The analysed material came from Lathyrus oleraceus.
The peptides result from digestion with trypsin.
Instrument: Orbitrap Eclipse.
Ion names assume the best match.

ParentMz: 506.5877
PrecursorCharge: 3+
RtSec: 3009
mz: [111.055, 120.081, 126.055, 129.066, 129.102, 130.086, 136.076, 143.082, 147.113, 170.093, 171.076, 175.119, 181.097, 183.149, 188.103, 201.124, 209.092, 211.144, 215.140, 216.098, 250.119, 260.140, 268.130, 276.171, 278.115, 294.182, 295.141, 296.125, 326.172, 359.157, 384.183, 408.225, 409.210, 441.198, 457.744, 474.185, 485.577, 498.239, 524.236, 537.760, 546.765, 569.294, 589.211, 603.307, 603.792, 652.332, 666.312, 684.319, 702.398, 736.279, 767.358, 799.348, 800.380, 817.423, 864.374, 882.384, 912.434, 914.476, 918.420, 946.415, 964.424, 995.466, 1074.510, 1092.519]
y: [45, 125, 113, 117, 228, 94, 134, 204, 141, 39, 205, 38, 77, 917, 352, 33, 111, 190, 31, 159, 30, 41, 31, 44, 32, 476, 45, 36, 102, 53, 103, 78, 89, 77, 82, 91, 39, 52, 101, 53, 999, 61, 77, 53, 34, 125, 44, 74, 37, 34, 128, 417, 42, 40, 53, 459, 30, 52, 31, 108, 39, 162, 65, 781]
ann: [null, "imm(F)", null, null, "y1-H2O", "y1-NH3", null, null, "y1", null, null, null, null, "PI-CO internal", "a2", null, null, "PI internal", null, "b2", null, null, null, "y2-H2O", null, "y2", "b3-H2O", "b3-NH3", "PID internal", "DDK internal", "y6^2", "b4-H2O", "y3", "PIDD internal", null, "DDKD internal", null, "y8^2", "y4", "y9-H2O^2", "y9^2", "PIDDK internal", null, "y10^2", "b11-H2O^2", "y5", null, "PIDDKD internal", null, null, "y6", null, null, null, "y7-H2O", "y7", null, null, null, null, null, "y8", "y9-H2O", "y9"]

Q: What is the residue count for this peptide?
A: The peptide is 13 residues long.

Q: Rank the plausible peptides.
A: NTPIPIDDKDDFK [0.99]

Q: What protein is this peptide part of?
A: Sodium/pyruvate cotransporter bass2 (KIW84_041444, A0A9D5ALA9, Pisum sativum), residues 403 to 415.

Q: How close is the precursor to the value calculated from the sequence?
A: Against the calculated m/z of 506.5876, the error is +0.2 ppm.

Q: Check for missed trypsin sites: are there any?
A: Count: 1. Location: after K9.

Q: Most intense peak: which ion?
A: m/z 546.765 is y9^2: the last 9 residues (PIDDKDDFK), charge 2+.